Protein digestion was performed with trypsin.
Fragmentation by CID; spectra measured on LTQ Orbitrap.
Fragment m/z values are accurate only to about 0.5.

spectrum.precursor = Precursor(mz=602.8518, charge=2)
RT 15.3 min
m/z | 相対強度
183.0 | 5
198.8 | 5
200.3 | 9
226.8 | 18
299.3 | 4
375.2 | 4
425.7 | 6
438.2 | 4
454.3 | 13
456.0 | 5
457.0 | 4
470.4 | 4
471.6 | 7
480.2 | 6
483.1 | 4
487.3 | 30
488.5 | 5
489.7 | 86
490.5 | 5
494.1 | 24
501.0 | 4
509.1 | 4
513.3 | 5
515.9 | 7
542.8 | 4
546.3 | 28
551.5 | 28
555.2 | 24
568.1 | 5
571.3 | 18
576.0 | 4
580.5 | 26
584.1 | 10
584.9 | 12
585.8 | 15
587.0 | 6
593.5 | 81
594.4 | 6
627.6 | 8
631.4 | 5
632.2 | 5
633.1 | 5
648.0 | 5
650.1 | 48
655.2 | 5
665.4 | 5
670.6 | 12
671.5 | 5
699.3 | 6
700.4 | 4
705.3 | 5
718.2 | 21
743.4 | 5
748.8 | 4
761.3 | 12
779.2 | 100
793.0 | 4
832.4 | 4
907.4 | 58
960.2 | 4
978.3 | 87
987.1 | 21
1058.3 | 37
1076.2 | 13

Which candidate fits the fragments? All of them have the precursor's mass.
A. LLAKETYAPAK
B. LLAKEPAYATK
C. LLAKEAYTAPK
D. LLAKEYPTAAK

D fits best. Matched b and y ions per candidate: 12 for A, 10 for B, 10 for C and 14 for D.

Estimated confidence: 99%
Ion assignments: {"487.3": "y5+", "650.1": "y6+", "779.2": "y7+", "907.4": "y8+", "454.3": "y8++", "978.3": "y9+", "489.7": "y9++", "546.3": "y10++", "226.8": "b2+", "555.2": "b5+", "718.2": "b6+", "494.1": "b9++", "1058.3": "b10+", "632.2": "y6-H2O+", "960.2": "y9-H2O+", "198.8": "a2+", "593.5": "parent-H2O++"}